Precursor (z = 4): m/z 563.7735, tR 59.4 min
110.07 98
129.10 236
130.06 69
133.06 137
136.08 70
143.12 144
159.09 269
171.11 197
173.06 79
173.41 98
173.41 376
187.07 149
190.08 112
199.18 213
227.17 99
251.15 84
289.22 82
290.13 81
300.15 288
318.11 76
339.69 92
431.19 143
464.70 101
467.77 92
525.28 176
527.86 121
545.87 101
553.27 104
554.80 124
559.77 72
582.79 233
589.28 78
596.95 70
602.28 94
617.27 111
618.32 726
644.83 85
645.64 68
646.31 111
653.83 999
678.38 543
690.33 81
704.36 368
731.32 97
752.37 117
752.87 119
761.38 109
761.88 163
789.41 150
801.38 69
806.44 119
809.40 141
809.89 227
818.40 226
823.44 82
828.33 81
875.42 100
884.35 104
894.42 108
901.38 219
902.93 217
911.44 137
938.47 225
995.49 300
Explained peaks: [(129.10, "y1-H2O"), (136.08, "imm(Y)"), (143.12, "a2"), (159.09, "imm(W)"), (171.11, "b2"), (187.07, "GE internal"), (289.22, "y2"), (300.15, "b3"), (318.11, "GEM internal"), (339.69, "y5^2"), (431.19, "b4"), (467.77, "y7^2"), (525.28, "y8^2"), (582.79, "y9^2"), (589.28, "a5"), (617.27, "b5"), (618.32, "y10^2"), (644.83, "y11-H2O^2"), (653.83, "y11^2"), (678.38, "y5"), (704.36, "y12^2"), (731.32, "b6"), (752.37, "y13-H2O^2"), (752.87, "y13-NH3^2"), (761.38, "y13^2"), (761.88, "y13^2 isotope"), (789.41, "y6-NH3"), (806.44, "y6"), (809.40, "y14-H2O^2"), (809.89, "y14-NH3^2"), (818.40, "y14^2"), (828.33, "b7-NH3"), (902.93, "y15-NH3^2"), (911.44, "y15^2")]
Likeliest peptide: LGEMWNNTAADDKQPYEK[+14.0157]K
Confidence: 0.80
Close rivals: LGEMWNNTAADDKQPYEKK[+14.0157] [0.05]
Source protein: High mobility group protein B1 (HMGB1, P09429)
Position in protein: 129-147
Species: Homo sapiens
Precursor neutral mass: 2251.065 Da

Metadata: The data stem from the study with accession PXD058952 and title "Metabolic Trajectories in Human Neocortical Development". Organism(s): Homo sapiens. Proteolysis was carried out with trypsin. Peptides were fragmented with HCD and the spectra were recorded on Orbitrap Fusion.